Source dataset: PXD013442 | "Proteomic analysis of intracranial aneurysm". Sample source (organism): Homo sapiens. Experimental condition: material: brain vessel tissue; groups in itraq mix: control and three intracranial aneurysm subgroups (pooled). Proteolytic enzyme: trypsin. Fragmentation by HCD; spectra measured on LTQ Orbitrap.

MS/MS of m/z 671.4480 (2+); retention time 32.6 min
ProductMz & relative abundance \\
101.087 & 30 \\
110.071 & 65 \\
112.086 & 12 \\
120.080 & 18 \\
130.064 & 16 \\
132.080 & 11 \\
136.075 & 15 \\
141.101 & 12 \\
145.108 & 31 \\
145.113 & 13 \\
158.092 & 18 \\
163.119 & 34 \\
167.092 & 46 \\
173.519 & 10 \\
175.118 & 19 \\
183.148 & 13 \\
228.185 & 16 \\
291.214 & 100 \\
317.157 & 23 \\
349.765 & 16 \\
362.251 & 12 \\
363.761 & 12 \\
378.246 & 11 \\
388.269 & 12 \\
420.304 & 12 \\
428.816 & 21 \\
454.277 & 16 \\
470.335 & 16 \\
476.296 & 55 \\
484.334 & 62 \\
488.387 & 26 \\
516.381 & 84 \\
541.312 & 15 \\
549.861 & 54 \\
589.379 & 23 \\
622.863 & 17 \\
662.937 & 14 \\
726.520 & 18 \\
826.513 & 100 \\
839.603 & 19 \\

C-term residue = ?
R = arginine.

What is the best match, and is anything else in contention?
(+144.10)-VK(+144.10)PLLQVTR (99%)

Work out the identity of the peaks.
y1 175.118; y7 826.513; y8^2+ 549.861; b2 516.381; b4 726.520; b4^2+ 363.761; b5 839.603; b5^2+ 420.304; b6^2+ 484.334; y1-NH3 158.092; a2 488.387; parent-NH3^2+ 662.937; imm(R-NH3) 112.086

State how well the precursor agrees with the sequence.
The mass error is +5.0 ppm, as the calculated m/z is 671.4446.

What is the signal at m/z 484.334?
Ion: b6^2+. m/z: 484.334. Corresponds to the first 6 residues (VKPLLQ), charge 2+.

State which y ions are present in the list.
y1, y7 and y8.